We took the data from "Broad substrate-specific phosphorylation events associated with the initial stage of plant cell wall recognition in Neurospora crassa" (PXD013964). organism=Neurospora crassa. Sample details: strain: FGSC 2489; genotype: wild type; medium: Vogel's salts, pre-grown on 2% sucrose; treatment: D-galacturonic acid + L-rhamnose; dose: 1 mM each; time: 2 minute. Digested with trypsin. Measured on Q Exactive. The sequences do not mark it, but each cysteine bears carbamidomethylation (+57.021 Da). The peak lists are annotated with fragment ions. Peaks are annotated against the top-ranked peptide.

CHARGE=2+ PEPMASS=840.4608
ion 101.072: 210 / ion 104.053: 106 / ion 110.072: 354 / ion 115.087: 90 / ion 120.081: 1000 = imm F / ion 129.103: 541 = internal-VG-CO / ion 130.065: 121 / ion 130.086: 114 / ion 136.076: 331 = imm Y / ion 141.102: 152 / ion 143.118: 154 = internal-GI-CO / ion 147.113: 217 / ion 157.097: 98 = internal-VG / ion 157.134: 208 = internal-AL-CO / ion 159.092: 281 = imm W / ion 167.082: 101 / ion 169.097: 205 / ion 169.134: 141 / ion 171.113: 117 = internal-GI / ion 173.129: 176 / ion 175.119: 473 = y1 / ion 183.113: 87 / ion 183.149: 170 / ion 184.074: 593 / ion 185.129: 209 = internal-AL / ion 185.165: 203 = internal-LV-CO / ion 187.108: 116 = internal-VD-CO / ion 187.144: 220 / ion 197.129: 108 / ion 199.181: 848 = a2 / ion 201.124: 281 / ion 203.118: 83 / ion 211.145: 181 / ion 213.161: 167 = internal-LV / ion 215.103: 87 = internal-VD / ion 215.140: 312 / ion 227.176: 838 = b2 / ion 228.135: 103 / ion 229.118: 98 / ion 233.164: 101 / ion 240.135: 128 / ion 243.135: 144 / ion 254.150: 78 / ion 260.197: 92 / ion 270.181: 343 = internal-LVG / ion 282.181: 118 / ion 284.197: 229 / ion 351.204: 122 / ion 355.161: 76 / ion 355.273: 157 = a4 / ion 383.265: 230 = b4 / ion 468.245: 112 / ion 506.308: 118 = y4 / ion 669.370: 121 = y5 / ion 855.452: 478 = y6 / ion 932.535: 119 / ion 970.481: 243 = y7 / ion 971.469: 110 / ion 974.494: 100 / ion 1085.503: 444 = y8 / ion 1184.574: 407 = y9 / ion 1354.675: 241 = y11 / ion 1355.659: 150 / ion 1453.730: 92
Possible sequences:
#1 LLVGIVDDWYALFR	99%
PTMs: none
Molecular formula: C82H122N18O20
Calculated mass: 1678.9083 Da
Cleavages seen: 10 of 13
From protein: S-adenosyl-L-methionine-dependent methyltransferase (NCU04907, Q7S3W0)
Protein positions: 208-221
Protein's organism: Neurospora crassa
Measured neutral mass: 1678.907 Da